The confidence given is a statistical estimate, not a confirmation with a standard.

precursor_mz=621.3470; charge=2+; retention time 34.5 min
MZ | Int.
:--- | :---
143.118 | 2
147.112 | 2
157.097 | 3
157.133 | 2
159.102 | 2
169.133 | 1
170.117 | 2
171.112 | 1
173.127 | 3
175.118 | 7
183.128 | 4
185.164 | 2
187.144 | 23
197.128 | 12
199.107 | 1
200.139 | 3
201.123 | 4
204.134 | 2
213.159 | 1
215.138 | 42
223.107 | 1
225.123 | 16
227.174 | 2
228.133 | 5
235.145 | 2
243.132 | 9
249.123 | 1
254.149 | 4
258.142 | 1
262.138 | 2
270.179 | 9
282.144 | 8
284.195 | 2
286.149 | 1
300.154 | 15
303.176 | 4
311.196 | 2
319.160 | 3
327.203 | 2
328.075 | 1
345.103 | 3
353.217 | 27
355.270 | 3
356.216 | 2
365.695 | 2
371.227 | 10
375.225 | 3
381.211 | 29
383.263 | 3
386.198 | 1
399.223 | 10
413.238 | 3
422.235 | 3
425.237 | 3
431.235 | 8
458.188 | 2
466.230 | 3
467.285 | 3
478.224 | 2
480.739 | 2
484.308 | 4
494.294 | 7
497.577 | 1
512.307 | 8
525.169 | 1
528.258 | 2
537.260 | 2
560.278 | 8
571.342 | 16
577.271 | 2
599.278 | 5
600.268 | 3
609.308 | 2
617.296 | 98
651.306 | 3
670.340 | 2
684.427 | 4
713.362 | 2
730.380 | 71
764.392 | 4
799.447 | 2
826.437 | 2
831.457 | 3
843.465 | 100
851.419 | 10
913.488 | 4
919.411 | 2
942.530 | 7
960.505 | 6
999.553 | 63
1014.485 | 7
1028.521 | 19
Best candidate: EIGVLLGEQQR
Probability correct: 99%
PTMs: none
Monoisotopic mass: 1240.6776 Da
Precursor mass error: +1.5 ppm
Share of listed intensity explained: 70%
Cleavages seen: 9 of 10
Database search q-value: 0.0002
Precursor neutral mass: 1240.679 Da
Order taken from the database: E1-I2
Assigned peaks: y7 at 843.465, y5 at 617.296, y6 at 730.380, y9 at 999.553, a2 at 215.138, b4-H2O at 381.211, b2-H2O at 225.123, b3 at 300.154, b4 at 399.223, a4 at 371.227, b2 at 243.132, int IGV at 270.179, b3-H2O at 282.144, b5 at 512.307, y3 at 431.235, y4 at 560.278, y8 at 942.530, y1 at 175.118, b5-H2O at 494.294, y2 at 303.176, a5 at 484.308, y7++ at 422.235, int IGVL at 383.263, y5-NH3 at 600.268, int GV at 157.097, int LLGE at 413.238, y6++ at 365.695, int IG-CO at 143.118, int LLG at 284.195, y7-NH3 at 826.437, int VL-CO at 185.164, int LL at 227.174, int IG at 171.112, int VL at 213.159, y2-NH3 at 286.149

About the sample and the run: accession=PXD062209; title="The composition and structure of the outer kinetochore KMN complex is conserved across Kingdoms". Sample species: Arabidopsis thaliana. Sample details: material: cell suspension culture; extract: GSrhino affinity purification, on-bead digest. Protein digestion was performed with trypsin. Spectrometer: Q Exactive.